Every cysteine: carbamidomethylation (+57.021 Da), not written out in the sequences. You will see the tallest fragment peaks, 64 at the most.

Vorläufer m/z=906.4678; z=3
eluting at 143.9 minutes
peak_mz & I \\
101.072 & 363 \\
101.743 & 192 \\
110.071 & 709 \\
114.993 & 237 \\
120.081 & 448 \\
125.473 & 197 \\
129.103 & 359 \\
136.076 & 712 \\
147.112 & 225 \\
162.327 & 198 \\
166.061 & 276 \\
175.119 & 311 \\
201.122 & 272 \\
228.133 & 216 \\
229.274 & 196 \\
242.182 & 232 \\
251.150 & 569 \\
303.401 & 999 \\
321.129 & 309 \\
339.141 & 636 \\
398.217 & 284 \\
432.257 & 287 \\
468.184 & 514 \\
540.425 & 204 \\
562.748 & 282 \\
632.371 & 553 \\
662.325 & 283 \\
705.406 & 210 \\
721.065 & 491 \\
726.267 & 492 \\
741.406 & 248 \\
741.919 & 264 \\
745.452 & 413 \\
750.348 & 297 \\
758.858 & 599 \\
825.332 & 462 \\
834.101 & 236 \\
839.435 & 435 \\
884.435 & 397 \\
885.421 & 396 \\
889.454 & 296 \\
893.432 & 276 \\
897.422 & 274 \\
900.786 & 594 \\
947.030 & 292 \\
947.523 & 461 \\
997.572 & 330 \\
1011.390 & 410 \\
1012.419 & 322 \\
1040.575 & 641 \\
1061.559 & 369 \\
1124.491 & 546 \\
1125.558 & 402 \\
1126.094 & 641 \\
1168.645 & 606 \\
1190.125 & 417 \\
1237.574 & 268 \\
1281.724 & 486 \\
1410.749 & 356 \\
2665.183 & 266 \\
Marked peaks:
147.112  y(1)
432.257  y(3)
632.371  y(5)
745.452  y(6)
1040.575  y(9)
1168.645  y(10)
1281.724  y(11)
705.406  y(12)++
947.030  y(17)++
1190.125  y(21)++
839.435  y(22)+++
339.141  b(3)
468.184  b(4)
726.267  b(6)
825.332  b(7)
1011.390  b(9)
1124.491  b(10)
562.748  b(10)++
1237.574  b(11)
129.103  y(1)-H2O
321.129  b(3)-H2O
900.786  p-NH3+++
201.122  int(TV)
251.150  int(HI)
101.072  Q immonium
110.071  H immonium
947.523  y(17)++ isotope
Ranking:
- SNHEEEVADLLAQIQASHITVERK, 0.99
Cleavages seen: 16 of 23
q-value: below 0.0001
Species: Homo sapiens
Neutral mass: 2716.382 Da
Order not shown by the fragments: S1-N2, A8-D9, A16-H18, T20-V21, E22-R23

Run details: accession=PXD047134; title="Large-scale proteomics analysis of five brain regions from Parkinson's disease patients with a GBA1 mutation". The sample material stems from Homo sapiens. Sample conditions: material: brain tissue; clinical group: idiopathic Parkinson's disease. Digested with trypsin. Tandem mass spectra were obtained on Q Exactive HF by means of HCD fragmentation.